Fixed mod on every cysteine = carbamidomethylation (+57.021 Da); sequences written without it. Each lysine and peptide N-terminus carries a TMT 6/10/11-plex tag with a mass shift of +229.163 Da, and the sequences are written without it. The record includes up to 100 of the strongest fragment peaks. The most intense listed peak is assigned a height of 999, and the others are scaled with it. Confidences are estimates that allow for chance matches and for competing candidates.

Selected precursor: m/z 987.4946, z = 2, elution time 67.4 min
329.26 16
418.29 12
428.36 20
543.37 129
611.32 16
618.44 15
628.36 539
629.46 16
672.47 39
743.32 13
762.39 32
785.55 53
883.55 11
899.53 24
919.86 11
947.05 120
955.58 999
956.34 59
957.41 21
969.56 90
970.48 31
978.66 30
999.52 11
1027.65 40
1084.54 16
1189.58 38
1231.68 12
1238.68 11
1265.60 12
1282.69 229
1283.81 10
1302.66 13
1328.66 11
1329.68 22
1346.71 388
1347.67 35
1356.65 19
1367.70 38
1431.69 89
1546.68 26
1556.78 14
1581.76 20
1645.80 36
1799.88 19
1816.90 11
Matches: {"VVDEINQGM(+15.99)DPINER": "almost certain"}
PTMs: oxidation on M9
Elemental formula: C79[13C]4H137N22[15N]O30S
Mass error: +1.0 ppm
Explained intensity: 47%
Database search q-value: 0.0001
From protein: Structural maintenance of chromosomes protein 5 (SMC5, Q8IY18)
Species: Homo sapiens
Stretches of unproven order: G8-M9, P11-I12, N13-E14
Fragment assignments: 329.26 is b1, 418.29 is y3, 428.36 is b2, 543.37 is b3, 628.36 is y5, 629.46 is y5 isotope, 672.47 is b4, 785.55 is b5, 899.53 is b6, 978.66 is p-H2O²⁺, 1027.65 is b7, 1189.58 is y10, 1231.68 is b9, 1328.66 is b10-H2O, 1329.68 is b10-NH3, 1346.71 is b10, 1347.67 is b10 isotope, 1431.69 is y12, 1546.68 is y13, 1645.80 is y14, 1799.88 is b14

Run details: The sample was sourced from Homo sapiens. The sample: run type: fraction series; strain: Jurkat; material: cells; health: T-cell acute lymphoblastic leukemia cell line; time: 4 hours; tmt channels: vehicle (DMSO) x3, ALV1 1 µM, ALV2 1 µM; fraction: 8. Proteolysis: trypsin. MS instrument: Orbitrap Fusion Lumos | fragmentation: CID. The fragment scans are low resolution (about ±0.5 m/z).